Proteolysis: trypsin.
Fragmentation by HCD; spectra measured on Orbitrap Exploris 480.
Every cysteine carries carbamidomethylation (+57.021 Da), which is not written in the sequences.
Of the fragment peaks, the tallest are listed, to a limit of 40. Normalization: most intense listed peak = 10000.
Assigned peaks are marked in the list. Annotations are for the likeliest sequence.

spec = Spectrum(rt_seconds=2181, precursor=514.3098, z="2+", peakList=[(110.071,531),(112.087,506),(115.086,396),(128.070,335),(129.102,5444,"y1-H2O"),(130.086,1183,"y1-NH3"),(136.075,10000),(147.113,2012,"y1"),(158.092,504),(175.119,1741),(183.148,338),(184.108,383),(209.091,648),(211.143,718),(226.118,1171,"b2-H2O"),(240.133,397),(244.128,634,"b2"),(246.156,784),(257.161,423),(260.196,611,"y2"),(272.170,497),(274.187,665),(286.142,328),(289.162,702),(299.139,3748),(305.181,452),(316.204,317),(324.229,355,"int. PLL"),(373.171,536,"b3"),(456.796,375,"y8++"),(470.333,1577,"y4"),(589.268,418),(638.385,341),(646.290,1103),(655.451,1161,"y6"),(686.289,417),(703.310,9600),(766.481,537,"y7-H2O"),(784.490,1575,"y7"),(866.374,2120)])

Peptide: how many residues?
The peptide is 9 residues long.

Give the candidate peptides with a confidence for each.
  DKEGKPLLK - 99%
Probable co-eluting peptide: YYGGGNEGGR [z=2] - y1 175.119, y3 289.162, y6 589.268, y7 646.290, y8 703.310, y9 866.374